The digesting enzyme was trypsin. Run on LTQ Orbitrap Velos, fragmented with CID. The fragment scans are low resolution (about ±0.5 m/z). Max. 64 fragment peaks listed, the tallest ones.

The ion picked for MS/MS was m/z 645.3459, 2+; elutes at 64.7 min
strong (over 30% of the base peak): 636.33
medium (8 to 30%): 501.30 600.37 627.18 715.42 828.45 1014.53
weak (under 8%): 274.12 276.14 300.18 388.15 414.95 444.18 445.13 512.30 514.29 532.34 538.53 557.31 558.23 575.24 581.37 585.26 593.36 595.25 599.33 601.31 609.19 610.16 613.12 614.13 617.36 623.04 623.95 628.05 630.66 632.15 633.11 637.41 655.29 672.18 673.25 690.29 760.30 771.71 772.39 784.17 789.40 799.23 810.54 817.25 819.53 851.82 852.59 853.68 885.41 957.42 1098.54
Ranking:
* QFGELDVLNVR, 99%
Molecular formula: C57H92N16O18; Cleavages seen: 6 of 10; Observed mass: 1288.677 Da; Residues the ladder does not order: Q1-F2, G3-E4, N9-R11
Labelled peaks: y3 (388.15) | b4-NH3 (445.13) | y4 (501.30) | b5-NH3 (558.23) | y5 (600.37) | y5 M+1 (601.31) | p-H2O++ (636.33) | b6-H2O (672.18) | b6-NH3 (673.25) | y6 (715.42) | b7-NH3 (772.39) | y7 (828.45) | b8-NH3 (885.41) | y9 (1014.53) | b10-NH3 (1098.54)